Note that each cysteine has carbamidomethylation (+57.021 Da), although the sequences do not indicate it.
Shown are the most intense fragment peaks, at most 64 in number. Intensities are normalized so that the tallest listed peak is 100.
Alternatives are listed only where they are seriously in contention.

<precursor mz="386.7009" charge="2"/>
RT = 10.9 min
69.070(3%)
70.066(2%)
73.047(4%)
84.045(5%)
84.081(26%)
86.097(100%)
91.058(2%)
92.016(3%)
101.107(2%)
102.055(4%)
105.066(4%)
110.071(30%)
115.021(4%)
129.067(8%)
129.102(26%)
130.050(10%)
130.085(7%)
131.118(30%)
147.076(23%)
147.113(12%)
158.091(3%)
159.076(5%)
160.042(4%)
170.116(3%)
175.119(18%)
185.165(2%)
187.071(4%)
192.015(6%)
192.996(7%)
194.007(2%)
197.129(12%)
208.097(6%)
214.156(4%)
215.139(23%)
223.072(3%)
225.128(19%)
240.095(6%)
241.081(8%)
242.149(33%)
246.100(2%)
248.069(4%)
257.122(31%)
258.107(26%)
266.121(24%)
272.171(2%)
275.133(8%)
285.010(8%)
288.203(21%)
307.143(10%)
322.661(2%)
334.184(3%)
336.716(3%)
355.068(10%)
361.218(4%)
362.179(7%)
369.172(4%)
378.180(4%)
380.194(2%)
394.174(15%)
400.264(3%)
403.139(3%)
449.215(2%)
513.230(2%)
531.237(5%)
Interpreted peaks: 175.119 is y1, 187.071 is b2, 258.107 is b3, 158.091 is y1-NH3, 240.095 is b3-H2O, 102.055 is a1, 159.076 is a2, 70.066 is Imm-P, 84.045 is Imm-E-H2O, 84.081 is Imm-K-NH3, 101.107 is Imm-K
Proposed peptide: EGAPKDR
ID confidence: less likely
Competing matches: DAADKPR (less likely)
Different peptides fit this precursor.

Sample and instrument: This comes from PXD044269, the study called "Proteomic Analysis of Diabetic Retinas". The sample originates from Mus musculus. Sample details: strain: C57BL/6J; material: retina; extract: global proteome (no glycan enrichment). Peptides were produced with trypsin as the protease. The measurements used LTQ Orbitrap Velos as the mass spectrometer and HCD for fragmentation.